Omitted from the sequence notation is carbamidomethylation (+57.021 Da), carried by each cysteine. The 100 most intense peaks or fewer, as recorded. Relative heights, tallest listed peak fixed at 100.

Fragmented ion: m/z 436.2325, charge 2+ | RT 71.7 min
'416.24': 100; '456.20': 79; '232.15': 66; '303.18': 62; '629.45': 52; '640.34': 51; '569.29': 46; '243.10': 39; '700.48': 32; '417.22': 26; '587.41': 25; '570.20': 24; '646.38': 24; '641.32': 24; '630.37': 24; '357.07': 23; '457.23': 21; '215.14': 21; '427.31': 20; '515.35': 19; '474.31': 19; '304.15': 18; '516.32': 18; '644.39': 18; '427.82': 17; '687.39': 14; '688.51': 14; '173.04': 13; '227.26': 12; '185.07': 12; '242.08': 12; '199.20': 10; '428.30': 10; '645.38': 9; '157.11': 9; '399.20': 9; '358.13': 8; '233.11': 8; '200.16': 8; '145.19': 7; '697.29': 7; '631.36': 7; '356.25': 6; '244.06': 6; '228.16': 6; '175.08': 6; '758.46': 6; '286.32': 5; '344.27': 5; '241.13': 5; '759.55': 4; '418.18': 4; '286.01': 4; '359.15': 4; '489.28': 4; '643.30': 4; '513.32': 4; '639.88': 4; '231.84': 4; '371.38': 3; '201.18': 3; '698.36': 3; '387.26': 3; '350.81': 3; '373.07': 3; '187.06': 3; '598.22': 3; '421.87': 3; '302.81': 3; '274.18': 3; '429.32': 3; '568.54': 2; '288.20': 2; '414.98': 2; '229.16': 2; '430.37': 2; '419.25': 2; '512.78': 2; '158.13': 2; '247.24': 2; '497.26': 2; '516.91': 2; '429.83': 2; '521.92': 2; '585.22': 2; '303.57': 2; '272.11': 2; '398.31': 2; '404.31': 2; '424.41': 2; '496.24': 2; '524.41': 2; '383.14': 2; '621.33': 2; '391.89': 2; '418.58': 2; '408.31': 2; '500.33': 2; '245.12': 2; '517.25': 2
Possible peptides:
#1 [Formyl]-GVGDVIAGR (fairly confident, 90%)
Modified residues: formylation on the N-terminus
Elemental formula: C36H62N12O13
Calculated monoisotopic mass: 870.4559 Da
Mass error: -6.3 ppm
Matched intensity: 55%
Source protein: Tr-type G domain-containing protein (AB1Y20_019518, A0AB34JRC3)
Position in protein: 273-281
Peak annotations:
a2 or y1-H2O	157.11
y1	175.08
b2	185.07
y2-NH3	215.14
y2	232.15
b3	242.08
y3	303.18
b4	357.07
b4 M+1	358.13
y4-NH3	399.20
y4	416.24
y4 M+1	417.22
prec-H2O^2	427.31
b5	456.20
b5 M+1	457.23
y5	515.35
b6	569.29
y6	630.37
y6 M+1	631.36
b7	640.34
b7 M+1	641.32
y7	687.39
b8	697.29
b8 M+1	698.36

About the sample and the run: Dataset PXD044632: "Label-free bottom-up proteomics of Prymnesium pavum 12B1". The biological material was derived from Prymnesium parvum. Sample conditions: strain: 12B1; material: lyophilized cell pellet; extract: tryptic peptides (urea/SDS lysate). Cleavage enzyme: trypsin. How were the spectra acquired? On Orbitrap Fusion, using CID. Fragment m/z values are accurate only to about 0.5.